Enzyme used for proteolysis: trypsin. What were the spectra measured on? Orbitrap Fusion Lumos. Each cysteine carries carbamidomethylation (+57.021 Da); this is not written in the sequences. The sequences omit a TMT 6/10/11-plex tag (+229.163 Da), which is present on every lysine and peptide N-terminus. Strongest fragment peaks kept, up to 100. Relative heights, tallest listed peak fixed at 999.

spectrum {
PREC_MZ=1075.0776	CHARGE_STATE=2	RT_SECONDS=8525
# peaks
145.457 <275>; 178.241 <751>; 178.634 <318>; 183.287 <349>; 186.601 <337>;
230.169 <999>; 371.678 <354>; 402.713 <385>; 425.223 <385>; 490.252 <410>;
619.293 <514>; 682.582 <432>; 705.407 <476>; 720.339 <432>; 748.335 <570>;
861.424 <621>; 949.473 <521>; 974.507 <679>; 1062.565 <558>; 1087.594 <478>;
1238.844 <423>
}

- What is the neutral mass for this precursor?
  2148.141 Da, found by subtracting 1.00728 from the m/z and multiplying the difference by 2.

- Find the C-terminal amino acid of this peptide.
  K = lysine.

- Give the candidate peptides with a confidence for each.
  MEEEILLLEDQNSK
Posterior probability: 0.99

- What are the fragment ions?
  230.17: tag ion
490.25: b2
619.29: b3
705.41: y4
720.34: a4
748.34: b4
861.42: b5
949.47: y6
974.51: b6
1062.57: y7
1087.59: b7

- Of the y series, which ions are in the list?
  y4, y6 and y7.

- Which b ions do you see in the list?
  b2, b3, b4, b5, b6 and b7.

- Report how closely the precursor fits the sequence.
  Referenced to the computed m/z of 1075.0768, the error is +0.8 ppm.

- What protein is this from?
  Myosin heavy chain 10 (MYH10, A0ABI7Z1Y0), residues 1004 to 1017.